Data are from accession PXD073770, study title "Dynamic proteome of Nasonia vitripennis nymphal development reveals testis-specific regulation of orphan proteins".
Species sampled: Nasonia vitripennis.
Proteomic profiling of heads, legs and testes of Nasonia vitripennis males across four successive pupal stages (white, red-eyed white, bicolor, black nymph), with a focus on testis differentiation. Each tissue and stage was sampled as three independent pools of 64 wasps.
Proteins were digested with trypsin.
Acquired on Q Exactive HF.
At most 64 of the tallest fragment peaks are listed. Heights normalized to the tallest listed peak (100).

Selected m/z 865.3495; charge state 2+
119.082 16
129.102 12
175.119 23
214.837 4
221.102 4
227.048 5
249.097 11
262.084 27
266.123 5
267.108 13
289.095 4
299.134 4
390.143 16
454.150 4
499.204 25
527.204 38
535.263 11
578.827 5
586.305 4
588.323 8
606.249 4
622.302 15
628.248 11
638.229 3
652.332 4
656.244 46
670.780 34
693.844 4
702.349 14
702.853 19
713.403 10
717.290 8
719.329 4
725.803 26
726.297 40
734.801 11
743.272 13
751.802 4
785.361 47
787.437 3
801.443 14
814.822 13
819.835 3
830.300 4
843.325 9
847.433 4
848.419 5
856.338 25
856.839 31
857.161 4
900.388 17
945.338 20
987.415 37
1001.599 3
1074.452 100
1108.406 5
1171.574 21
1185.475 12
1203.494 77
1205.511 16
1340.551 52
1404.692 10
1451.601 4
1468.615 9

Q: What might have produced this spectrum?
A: TC[Carbamidomethyl]QHESSDYSSC[Carbamidomethyl]LR (near certain)

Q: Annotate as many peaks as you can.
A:
- y1, 175.119
- int. HE-H2O, 249.097
- b2, 262.084
- int. QH, 266.123
- int. HE, 267.108
- int. C[Carbamidomethyl]Q, 289.095
- b3, 390.143
- a4, 499.204
- b4, 527.204
- y4, 535.263
- y5, 622.302
- a5, 628.248
- b5-H2O, 638.229
- b5, 656.244
- y11^2, 670.780
- y12-H2O^2, 725.803
- y12-NH3^2, 726.297
- y12^2, 734.801
- b6, 743.272
- y6, 785.361
- y13^2, 814.822
- b7, 830.300
- prec-H2O^2, 856.338
- prec-NH3^2, 856.839
- y7, 900.388
- b8, 945.338
- y8, 987.415
- y9, 1074.452
- b9, 1108.406
- y10-H2O, 1185.475
- y10, 1203.494
- y11, 1340.551
- y12-NH3, 1451.601
- y12, 1468.615

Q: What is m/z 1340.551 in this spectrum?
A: mz=1340.551; ion=y11; description=the last 11 residues (HESSDYSSCLR), charge 1+

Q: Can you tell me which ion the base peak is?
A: The identity of the m/z 1074.452 peak is y9: the last 9 residues (SSDYSSCLR), charge 1+.

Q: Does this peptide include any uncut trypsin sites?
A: No, none.